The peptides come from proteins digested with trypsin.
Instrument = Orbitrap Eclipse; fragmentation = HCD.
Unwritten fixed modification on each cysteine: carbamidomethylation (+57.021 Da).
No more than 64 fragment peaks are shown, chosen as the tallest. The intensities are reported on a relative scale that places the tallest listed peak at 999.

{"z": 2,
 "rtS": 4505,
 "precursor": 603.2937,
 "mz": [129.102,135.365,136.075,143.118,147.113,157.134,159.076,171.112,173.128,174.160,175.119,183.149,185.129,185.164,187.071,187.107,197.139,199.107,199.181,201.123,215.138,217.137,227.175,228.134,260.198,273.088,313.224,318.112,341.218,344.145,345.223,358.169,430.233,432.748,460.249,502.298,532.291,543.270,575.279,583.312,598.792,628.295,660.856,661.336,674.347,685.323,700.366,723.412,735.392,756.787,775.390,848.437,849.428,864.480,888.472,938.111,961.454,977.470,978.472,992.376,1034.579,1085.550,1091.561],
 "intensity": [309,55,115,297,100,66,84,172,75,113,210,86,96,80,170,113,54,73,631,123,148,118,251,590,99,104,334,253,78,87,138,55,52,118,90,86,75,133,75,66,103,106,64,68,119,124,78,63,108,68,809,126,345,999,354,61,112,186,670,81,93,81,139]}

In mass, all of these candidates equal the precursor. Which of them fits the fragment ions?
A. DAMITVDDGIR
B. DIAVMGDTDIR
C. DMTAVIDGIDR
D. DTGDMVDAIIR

A. Tally of matched b and y ions: 9 for A, 2 for B, 3 for C and 1 for D.

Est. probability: 99%
Annotated peaks: {"175.119": "y1", "345.223": "y3", "460.249": "y4", "575.279": "y5", "674.347": "y6", "775.390": "y7", "888.472": "y8", "187.071": "b2", "318.112": "b3", "159.076": "a2"}